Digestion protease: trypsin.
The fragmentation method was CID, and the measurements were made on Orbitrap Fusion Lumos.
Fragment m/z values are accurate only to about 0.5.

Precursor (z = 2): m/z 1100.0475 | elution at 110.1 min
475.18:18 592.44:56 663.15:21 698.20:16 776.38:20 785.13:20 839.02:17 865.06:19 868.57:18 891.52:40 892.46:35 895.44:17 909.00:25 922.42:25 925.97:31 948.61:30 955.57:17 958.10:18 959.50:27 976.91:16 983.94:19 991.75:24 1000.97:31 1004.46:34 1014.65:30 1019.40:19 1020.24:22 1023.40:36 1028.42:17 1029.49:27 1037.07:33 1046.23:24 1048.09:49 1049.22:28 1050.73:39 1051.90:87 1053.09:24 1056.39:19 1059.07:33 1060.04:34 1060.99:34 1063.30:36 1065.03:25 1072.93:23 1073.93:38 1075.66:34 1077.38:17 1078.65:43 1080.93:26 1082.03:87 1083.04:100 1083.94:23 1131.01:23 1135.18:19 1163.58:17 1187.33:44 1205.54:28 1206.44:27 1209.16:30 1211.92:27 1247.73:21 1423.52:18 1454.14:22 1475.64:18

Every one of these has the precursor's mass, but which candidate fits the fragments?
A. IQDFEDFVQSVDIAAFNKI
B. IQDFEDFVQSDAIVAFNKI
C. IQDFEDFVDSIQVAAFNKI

Option A. Number of matched b and y ions: 10 for A, 6 for B and 5 for C.

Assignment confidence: 98%
Ions assigned: 592.44 = y5, 663.15 = y6, 776.38 = y7, 891.52 = y8, 895.44 = b7, 1077.38 = y10, 1205.54 = y11, 1423.52 = b12